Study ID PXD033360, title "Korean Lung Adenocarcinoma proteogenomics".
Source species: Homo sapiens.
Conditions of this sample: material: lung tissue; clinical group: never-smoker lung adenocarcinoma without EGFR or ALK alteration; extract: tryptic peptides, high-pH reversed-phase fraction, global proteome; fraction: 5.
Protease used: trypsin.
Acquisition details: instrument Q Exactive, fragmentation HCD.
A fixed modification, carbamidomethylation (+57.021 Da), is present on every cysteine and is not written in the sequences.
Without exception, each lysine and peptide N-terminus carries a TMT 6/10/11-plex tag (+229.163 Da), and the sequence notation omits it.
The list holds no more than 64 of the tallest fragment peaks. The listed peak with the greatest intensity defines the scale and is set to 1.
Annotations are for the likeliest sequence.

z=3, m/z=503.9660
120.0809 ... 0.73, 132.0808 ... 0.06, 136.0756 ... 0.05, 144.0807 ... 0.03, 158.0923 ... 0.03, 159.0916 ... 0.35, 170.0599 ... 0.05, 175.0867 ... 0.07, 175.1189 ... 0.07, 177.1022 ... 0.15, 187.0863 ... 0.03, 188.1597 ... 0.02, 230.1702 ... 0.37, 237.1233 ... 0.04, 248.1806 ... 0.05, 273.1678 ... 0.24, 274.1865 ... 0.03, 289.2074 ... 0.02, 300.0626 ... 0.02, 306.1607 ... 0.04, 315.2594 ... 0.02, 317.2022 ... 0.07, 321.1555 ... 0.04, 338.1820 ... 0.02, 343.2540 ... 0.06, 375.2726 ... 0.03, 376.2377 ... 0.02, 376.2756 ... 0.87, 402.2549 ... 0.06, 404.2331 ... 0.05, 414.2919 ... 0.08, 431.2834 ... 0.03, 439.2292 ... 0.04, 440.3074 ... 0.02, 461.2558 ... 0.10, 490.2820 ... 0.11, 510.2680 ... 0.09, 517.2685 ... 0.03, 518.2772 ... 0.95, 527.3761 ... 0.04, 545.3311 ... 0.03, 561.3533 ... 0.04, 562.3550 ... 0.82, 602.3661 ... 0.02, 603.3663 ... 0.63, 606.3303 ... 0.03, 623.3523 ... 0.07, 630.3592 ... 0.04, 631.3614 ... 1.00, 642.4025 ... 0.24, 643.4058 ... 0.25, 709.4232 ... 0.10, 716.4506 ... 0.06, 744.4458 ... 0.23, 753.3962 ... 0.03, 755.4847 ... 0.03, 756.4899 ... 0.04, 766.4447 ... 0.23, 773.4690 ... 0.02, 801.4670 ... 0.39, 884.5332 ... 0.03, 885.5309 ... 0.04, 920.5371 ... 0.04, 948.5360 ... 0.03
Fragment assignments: 376.28 = y1 +K | 562.36 = y2 +W | 709.42 = y3 +F | 766.44 = y4 +G | 317.20 = b1 +S | 404.23 = b2 +S | 461.26 = b3 +G | 518.28 = b4 +G | 631.36 = b5 +L | 744.45 = b6 +L | 801.47 = b7 +G | 948.54 = b8 +F | 545.33 = y2-NH3 | 273.17 = y2-NH3^2 | 289.21 = a1 | 376.24 = a2 | 490.28 = a4 | 603.37 = a5 | 716.45 = a6 | 773.47 = a7 | 920.54 = a8 | 120.08 = Imm-F | 159.09 = Imm-W | 230.17 = cleaved tag
Assignment: SSGGLLGFWK (99%)
Precursor error: +0.3 ppm | Intensity explained: 78% | Bond coverage: 9 of 9 | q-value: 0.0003 | Taxon: Homo sapiens | Measured neutral mass: 1508.876 Da | Residues whose order the peaks leave open: none